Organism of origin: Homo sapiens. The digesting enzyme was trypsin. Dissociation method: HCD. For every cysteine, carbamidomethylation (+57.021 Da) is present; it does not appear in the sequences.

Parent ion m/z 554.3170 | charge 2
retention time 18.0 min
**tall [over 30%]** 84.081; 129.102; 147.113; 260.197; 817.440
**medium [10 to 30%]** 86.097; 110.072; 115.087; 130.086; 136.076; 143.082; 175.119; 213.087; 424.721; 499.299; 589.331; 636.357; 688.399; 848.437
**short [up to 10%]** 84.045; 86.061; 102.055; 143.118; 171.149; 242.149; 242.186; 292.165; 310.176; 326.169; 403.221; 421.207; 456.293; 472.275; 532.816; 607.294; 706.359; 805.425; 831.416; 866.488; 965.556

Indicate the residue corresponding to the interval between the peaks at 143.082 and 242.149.
The gap equals 99.067 and corresponds to valine (V), which has a residue mass of 99.068.

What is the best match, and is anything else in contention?
[Carbamyl]-VVTRHPDLK 0.99

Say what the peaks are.
147.113 -> y1 +K | 260.197 -> y2 +L | 472.275 -> y4 +PD | 866.488 -> y7 +TRH | 965.556 -> y8 +V | 143.082 -> b1 +[Carbamyl]-V | 242.149 -> b2 +V | 499.299 -> b4 +TR | 636.357 -> b5 +H | 848.437 -> b7 +PD | 424.721 -> b7^2 | 129.102 -> y1-18 | 130.086 -> y1-17 | 242.186 -> y2-18 | 831.416 -> b7-17 | 115.087 -> a1 | 213.087 -> internal PD | 326.169 -> internal PDL | 84.081 -> K-17 immonium | 86.097 -> L/I immonium | 110.072 -> H immonium

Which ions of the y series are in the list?
y1, y2, y4, y7 and y8.

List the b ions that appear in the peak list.
b1, b2, b4, b5 and b7.

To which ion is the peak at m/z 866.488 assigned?
The identity of the m/z 866.488 peak is y7: the last 7 residues (TRHPDLK), charge 1+.

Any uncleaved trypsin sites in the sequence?
Missed sites: 1, after R4.